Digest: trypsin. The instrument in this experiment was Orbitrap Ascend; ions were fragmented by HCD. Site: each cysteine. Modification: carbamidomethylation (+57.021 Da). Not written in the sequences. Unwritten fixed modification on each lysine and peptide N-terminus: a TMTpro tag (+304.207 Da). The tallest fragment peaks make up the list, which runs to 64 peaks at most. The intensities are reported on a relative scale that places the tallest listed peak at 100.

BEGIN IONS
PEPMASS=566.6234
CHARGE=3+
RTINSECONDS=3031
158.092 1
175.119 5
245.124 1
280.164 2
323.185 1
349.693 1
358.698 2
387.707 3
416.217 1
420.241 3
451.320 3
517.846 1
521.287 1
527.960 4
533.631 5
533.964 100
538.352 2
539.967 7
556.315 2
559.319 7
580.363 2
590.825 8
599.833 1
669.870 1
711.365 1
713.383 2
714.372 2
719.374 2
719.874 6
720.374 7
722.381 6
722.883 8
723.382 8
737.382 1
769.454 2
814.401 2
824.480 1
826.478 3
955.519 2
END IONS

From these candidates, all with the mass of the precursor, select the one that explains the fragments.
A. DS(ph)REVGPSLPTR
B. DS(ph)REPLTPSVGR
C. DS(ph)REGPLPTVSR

Option C. Matches among the b and y ions: 5 for A, 5 for B and 8 for C.

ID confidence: 99%
Fragment matches: 175.119: y1 | 559.319: y5 | 280.164: y5(2+) | 769.454: y7 | 826.478: y8 | 955.519: y9 | 556.315: y10(2+) | 420.241: b1 | 158.092: y1-NH3 | 245.124: y2-NH3 | 590.825: y11-H3PO4(2+) | 323.185: b3-H3PO4(2+) | 387.707: b4-H3PO4(2+) | 416.217: b5-H3PO4(2+) | 521.287: b7-H3PO4(2+) | 669.870: b10-H3PO4(2+) | 713.383: b11-H3PO4(2+) | 533.964: p-H3PO4(3+)